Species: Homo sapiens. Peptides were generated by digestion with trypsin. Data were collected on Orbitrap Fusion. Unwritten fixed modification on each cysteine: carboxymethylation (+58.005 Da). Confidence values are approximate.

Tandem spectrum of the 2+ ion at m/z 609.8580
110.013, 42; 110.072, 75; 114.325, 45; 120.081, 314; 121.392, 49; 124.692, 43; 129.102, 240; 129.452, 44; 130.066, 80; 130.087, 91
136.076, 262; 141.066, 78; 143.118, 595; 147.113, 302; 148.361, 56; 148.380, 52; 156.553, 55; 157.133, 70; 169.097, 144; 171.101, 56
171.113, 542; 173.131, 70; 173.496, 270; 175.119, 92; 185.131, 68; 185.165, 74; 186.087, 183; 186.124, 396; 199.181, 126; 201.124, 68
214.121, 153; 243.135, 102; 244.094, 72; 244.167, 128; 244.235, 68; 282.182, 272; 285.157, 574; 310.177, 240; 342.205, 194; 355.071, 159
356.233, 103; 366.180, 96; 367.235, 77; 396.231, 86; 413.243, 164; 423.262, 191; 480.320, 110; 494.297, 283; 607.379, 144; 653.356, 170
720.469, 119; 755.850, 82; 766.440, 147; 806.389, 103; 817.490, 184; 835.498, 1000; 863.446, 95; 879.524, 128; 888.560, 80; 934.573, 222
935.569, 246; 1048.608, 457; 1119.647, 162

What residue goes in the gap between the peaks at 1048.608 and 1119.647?
Gap 71.039: alanine (A), residue mass 71.037.

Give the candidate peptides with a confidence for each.
VANVS[Formyl]LLALYK [fairly high]

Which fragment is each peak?
- 129.102: y1-H2O
- 130.087: y1-NH3
- 136.076: imm(Y)
- 143.118: a2
- 147.113: y1
- 157.133: int LA-CO
- 171.113: b2
- 185.131: int LA
- 186.087: int AN
- 186.124: int NV-CO
- 214.121: int NV
- 285.157: b3
- 310.177: y2
- 342.205: int S[Formyl]LL
- 413.243: int S[Formyl]LLA
- 423.262: y3
- 494.297: y4
- 607.379: y5
- 720.469: y6
- 817.490: y7-H2O
- 835.498: y7
- 934.573: y8
- 935.569: y8 iso1
- 1048.608: y9
- 1119.647: y10

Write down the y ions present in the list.
y1, y2, y3, y4, y5, y6, y7, y8, y9 and y10.

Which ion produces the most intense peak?
m/z 835.498 = y7; the last 7 residues (SLLALYK), charge 1+.

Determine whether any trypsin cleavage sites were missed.
Zero.

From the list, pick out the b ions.
b2 and b3.